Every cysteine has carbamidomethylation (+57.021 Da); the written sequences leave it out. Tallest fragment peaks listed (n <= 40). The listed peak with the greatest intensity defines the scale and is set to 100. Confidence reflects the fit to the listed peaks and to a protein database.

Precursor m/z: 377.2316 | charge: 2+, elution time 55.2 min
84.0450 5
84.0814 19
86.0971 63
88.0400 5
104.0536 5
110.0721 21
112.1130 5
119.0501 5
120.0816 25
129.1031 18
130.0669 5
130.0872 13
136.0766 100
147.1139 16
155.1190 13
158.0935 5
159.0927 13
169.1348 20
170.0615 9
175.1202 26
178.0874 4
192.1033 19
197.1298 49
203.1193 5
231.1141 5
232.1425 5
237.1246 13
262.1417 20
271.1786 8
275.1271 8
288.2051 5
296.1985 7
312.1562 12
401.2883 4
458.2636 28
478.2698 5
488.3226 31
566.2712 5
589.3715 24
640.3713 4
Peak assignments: y1+ at 147.1139; y2+ at 262.1417; y4+ at 458.2636; b2+ at 197.1298; b3+ at 296.1985; y1-H2O+ at 129.1031; y1-NH3+ at 130.0872; a1+ at 112.1130; a2+ at 169.1348; int. PVD at 312.1562; immonium K-NH3 at 84.0814; immonium L/I at 86.0971; immonium D at 88.0400
Possible sequences:
1. (+26)-LGVPVDK (low)
Precursor neutral mass: 752.449 Da

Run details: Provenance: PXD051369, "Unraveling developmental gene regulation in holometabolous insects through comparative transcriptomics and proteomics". Species of origin: Bombyx mori. Conditions of this sample: material: whole animal; time: egg, freshly laid (white); stage: egg. The peptides result from digestion with trypsin. Acquisition: HCD on Orbitrap Exploris 480.